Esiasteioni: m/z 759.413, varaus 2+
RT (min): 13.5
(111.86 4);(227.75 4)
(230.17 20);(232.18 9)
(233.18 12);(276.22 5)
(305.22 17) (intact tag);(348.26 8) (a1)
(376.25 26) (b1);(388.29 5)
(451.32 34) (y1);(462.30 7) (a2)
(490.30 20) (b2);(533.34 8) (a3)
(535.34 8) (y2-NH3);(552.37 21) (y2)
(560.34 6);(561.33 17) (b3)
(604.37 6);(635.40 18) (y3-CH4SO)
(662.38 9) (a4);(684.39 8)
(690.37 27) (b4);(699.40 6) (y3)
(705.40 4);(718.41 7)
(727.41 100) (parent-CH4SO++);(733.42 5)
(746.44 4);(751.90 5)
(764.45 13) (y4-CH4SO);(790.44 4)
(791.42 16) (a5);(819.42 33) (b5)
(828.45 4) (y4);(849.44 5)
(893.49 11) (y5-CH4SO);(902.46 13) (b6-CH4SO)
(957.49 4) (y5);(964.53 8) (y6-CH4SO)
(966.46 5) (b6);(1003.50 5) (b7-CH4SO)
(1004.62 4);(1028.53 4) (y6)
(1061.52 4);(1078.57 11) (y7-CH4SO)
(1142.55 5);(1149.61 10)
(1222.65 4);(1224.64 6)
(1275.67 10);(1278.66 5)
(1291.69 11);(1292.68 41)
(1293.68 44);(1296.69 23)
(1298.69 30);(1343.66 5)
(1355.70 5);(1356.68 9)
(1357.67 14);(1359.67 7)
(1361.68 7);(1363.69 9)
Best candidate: [+304.2071]-ANAEEM[+15.9949]TK[+304.2071] (99%)
Monoisotopic mass: 1516.8052 Da
Share of listed intensity explained: 55%
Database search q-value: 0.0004
Protein's organism: Homo sapiens
Stretches of unproven order: none

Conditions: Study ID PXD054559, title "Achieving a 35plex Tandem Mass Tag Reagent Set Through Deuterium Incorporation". Origin (species): Homo sapiens. Experimental condition: material: cells. The digest was prepared with trypsin. The experiment used HCD for fragmentation.